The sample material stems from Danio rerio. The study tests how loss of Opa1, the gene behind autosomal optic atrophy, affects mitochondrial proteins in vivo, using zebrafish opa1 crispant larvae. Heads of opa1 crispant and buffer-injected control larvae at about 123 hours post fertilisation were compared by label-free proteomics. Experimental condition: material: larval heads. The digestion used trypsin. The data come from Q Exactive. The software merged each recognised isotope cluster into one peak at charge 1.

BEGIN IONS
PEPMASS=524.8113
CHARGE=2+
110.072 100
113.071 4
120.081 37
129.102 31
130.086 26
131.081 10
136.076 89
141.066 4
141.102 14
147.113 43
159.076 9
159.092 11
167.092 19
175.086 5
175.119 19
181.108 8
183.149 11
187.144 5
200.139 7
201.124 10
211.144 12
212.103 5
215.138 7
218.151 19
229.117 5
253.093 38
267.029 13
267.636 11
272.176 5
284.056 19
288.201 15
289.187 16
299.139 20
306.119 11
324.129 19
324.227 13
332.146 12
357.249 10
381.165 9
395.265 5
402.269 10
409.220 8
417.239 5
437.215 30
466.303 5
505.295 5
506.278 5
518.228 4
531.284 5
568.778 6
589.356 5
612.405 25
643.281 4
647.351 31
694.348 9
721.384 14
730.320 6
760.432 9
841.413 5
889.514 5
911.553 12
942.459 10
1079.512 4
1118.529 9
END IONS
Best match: HDAIPILAAK [0.99]
PTMs: none
Mass error: +0.3 ppm
Share of listed intensity explained: 52%
Cleavages seen: 9 of 9
Taxon: Danio rerio
Ions assigned: y1 147.113; y2 218.151; y3 289.187; y4 402.269; y6 612.405; y9 911.553; b2 253.093; b3 324.129; b4 437.215; b5++ 267.636; b6 647.351; b7 760.432; y1-H2O 129.102; y1-NH3 130.086; y2-H2O 200.139; y2-NH3 201.124; b3-H2O 306.119; a4 409.220; int IP-CO 183.149; int IP 211.144; int IPI 324.227; int AIPI 395.265; int PILAA 466.303; imm. H 110.072